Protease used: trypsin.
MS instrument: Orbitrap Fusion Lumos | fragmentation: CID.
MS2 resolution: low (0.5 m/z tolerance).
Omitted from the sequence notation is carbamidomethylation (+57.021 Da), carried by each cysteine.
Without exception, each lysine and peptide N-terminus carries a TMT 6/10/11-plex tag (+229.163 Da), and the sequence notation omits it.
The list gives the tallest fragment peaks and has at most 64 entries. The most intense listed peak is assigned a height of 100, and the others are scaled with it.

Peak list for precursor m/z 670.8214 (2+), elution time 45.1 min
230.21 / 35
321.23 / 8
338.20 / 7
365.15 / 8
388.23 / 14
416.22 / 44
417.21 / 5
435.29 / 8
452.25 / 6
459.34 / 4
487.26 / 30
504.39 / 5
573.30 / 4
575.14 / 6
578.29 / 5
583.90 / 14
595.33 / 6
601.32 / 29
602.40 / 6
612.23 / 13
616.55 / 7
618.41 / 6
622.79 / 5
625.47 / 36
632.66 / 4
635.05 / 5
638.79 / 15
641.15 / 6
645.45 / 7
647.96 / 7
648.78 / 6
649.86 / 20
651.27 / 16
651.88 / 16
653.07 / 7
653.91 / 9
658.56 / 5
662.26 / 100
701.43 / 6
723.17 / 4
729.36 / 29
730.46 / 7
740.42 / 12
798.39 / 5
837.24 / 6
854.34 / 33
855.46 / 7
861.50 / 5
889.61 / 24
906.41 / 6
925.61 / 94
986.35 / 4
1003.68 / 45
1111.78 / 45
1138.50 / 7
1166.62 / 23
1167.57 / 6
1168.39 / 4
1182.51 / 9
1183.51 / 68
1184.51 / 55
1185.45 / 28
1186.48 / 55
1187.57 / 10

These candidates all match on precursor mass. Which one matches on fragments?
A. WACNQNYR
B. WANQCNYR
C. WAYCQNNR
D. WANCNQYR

B. b and y ions matched in the spectrum: 9 for A, 13 for B, 6 for C and 9 for D.

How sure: confident
Interpreted peaks: 321.23 [y2-NH3], 338.20 [y2], 388.23 [a1], 416.22 [b1], 417.21 [b1 iso1], 435.29 [y3-NH3], 452.25 [y3], 459.34 [a2], 487.26 [b2], 573.30 [a3], 601.32 [b3], 602.40 [b3 iso1], 612.23 [y4], 662.26 [precursor-H2O(2+)], 701.43 [a4], 729.36 [b4], 730.46 [b4 iso1], 740.42 [y5], 837.24 [y6-NH3], 854.34 [y6], 855.46 [y6 iso1], 861.50 [a5], 925.61 [y7], 986.35 [b6-NH3], 1138.50 [a7], 1166.62 [b7], 1167.57 [b7 iso1]